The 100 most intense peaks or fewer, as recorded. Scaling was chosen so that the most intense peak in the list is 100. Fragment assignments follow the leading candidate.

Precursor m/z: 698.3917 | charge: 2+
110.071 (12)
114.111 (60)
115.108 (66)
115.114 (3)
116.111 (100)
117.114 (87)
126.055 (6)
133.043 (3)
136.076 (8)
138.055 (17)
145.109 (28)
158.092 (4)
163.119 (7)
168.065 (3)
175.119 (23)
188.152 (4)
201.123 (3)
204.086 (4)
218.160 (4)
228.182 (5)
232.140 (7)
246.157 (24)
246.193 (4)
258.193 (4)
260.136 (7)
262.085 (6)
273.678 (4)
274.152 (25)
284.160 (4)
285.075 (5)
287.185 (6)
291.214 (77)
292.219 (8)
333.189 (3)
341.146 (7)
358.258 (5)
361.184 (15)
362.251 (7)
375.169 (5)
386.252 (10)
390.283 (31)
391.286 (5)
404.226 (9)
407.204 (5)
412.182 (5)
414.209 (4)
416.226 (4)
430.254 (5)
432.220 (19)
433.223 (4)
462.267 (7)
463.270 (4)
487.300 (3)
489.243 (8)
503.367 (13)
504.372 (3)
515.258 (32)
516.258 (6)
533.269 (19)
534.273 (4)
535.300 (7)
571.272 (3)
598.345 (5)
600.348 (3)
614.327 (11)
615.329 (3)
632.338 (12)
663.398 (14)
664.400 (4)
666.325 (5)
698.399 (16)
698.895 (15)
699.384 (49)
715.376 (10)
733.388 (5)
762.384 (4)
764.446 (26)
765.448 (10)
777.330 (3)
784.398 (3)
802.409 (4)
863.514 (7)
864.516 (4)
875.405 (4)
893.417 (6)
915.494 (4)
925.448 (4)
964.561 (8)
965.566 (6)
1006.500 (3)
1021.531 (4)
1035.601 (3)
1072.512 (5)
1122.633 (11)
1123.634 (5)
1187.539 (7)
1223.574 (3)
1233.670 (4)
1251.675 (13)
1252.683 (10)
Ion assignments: 291.214 [y1 +K[iTRAQ4plex]] | 390.283 [y2 +V] | 503.367 [y3 +L] | 663.398 [y4 +C[Carbamidomethyl]] | 764.446 [y5 +T] | 863.514 [y6 +V] | 964.561 [y7 +T] | 1035.601 [y8 +A] | 1122.633 [y9 +S] | 274.152 [b1 +[iTRAQ4plex]-E] | 361.184 [b2 +S] | 432.220 [b3 +A] | 533.269 [b4 +T] | 632.338 [b5 +V] | 733.388 [b6 +T] | 893.417 [b7 +C[Carbamidomethyl]] | 1006.500 [b8 +L] | 414.209 [b3-H2O] | 515.258 [b4-H2O] | 614.327 [b5-H2O] | 715.376 [b6-H2O] | 875.405 [b7-H2O] | 246.157 [a1] | 333.189 [a2] | 404.226 [a3] | 201.123 [int. TV] | 262.085 [int. TC[Carbamidomethyl]] | 375.169 [int. TC[Carbamidomethyl]L] | 133.043 [immonium C(cam)] | 145.109 [intact tag] | 114.111 [reporter ion] | 115.108 [reporter ion] | 115.114 [reporter ion] | 116.111 [reporter ion] | 117.114 [reporter ion] | 292.219 [y1 13C] | 391.286 [y2 13C] | 433.223 [b3 13C] | 504.372 [y3 13C] | 516.258 [b4-H2O 13C] | 534.273 [b4 13C] | 615.329 [b5-H2O 13C] | 664.400 [y4 13C] | 765.448 [y5 13C] | 864.516 [y6 13C] | 965.566 [y7 13C] | 1123.634 [y9 13C]
Shortlist:
1. [iTRAQ4plex]-ESATVTC[Carbamidomethyl]LVK[iTRAQ4plex]	0.99
Chemical formula: C54[13C]6H106N14[15N]2O19S
Calculated monoisotopic mass: 1394.7683 Da
Error: +0.4 ppm
Matched intensity: 68%
Cleavages seen: 9 of 9
From protein: Immunoglobulin heavy constant mu (Ighm, P01872)
Location: 346-355
Taxon: Mus musculus
Order not shown by the fragments: none

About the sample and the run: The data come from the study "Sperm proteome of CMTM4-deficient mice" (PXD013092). The material is from Mus musculus. Sample details: material: sperm; itraq mix: Cmtm4 knockout and wild type. The protease used was trypsin. The peptides were measured on Q Exactive.